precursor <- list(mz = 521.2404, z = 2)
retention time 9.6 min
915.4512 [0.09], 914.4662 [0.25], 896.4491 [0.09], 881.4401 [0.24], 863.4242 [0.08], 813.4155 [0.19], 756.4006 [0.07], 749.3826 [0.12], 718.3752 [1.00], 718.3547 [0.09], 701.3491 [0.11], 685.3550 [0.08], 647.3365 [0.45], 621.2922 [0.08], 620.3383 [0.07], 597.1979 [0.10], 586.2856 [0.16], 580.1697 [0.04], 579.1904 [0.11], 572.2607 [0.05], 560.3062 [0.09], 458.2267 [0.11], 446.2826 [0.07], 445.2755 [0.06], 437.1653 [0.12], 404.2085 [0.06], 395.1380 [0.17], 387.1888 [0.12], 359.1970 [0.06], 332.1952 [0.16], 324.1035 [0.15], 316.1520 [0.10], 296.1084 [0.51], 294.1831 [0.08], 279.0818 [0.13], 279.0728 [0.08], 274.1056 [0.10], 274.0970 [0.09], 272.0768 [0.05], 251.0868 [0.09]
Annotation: y7 at 718.3752, a2 at 296.1084, y6 at 647.3365, y8 at 881.4401, b3 at 395.1380, y3 at 332.1952, b2 at 324.1035, internal ASDI at 387.1888, internal YASD at 437.1653, b5-H2O at 579.1904, y7-NH3 at 701.3491, internal SDI at 316.1520, b5 at 597.1979, internal ASD at 274.1056, y5 at 560.3062, y8-H2O at 863.4242, y4 at 445.2755
Ranked matches:
#1 C(cam)YASDIANK | confident
Mods: carbamidomethylation on C1; Formula: C43H68N12O16S; Monoisotopic mass: 1040.4597 Da; Precursor mass error: +6.3 ppm; Share of listed intensity explained: 63%; Cleavages seen: 6 of 8; Precursor neutral mass: 1040.466 Da
Another precursor seems to contribute: KTGAVYEFK [z=2] - y2 at 294.1831, y4 at 586.2856, b6 at 620.3383, y5 at 685.3550, b7 at 749.3826, y7 at 813.4155, b8 at 896.4491, y8 at 914.4662

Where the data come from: Cleavage enzyme: trypsin. MS/MS acquired on timsTOF Pro.